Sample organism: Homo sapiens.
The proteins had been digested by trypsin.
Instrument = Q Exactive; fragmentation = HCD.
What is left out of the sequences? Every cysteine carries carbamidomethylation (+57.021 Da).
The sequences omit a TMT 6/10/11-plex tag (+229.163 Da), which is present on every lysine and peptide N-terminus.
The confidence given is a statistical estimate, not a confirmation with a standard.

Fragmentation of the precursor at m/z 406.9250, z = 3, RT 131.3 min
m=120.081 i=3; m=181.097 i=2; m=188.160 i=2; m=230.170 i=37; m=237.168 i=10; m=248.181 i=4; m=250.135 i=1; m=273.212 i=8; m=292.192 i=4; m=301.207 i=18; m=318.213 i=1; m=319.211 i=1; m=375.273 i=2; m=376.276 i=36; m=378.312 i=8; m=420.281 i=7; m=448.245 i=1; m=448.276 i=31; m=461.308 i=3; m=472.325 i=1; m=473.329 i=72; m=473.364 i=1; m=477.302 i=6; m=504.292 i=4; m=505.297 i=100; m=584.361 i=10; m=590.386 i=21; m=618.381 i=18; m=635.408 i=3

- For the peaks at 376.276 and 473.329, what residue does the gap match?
  They sit 97.053 apart, and that matches proline (P) (residue mass 97.053).

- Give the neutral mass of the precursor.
  1217.753 Da, i.e. (m/z − 1.00728) × 3.

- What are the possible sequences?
  1. AFGLQPK | firm, 99%

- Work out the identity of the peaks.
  {"376.276": "y(1)", "473.329": "y(2)", "237.168": "y(2)^2", "301.207": "b(1)", "448.276": "b(2)", "505.297": "b(3)", "618.381": "b(4)", "584.361": "y(3)-17", "273.212": "a(1)", "420.281": "a(2)", "477.302": "a(3)", "590.386": "a(4)", "120.081": "Imm-F", "230.170": "intact tag"}

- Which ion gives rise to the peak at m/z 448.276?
  m/z 448.276 is labelled b(2), which refers to the first 2 residues (AF), charge 1+.